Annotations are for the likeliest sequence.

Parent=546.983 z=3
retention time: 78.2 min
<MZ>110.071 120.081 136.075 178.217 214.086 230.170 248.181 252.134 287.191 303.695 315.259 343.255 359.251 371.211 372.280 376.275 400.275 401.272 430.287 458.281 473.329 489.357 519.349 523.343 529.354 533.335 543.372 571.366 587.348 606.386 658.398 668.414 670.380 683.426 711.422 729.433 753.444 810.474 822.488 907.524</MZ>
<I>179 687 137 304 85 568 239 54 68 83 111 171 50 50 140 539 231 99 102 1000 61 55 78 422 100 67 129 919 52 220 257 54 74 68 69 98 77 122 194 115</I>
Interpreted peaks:
m/z 376.28: y1
m/z 523.34: y2
m/z 670.38: y3
m/z 343.26: b1
m/z 458.28: b2
m/z 571.37: b3
m/z 668.41: b4
m/z 822.49: b6
m/z 359.25: y1-NH3
m/z 753.44: y4-CH4SO
m/z 810.47: y5-CH4SO
m/z 907.52: y6-CH4SO
m/z 315.26: a1
m/z 430.29: a2
m/z 543.37: a3
m/z 252.13: internal-PPG
m/z 120.08: imm. F
m/z 230.17: tag ion
Best hit: [TMT6plex]-LDLPPGFM[Oxidation]FK[TMT6plex]
Match confidence: 0.99
Alternatives: n/a
PTMs: a TMT 6/10/11-plex tag on the N-terminus, oxidation on M8 and a TMT 6/10/11-plex tag on K10 | Chemical formula: C73[13C]8H125N13[15N]2O18S | Calculated mass: 1637.9257 Da | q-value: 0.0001 | Protein match: Myc box-dependent-interacting protein 1 (Bin1, O08539) | Precursor neutral mass: 1637.927 Da | Order not fixed by the main ion series: P5-G6

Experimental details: Organism(s): Mus musculus. Experimental condition: run type: fraction series; material: soleus muscle. Digestion was done with trypsin. Mass spectrometer: LTQ Orbitrap Elite. Fragmentation method: HCD.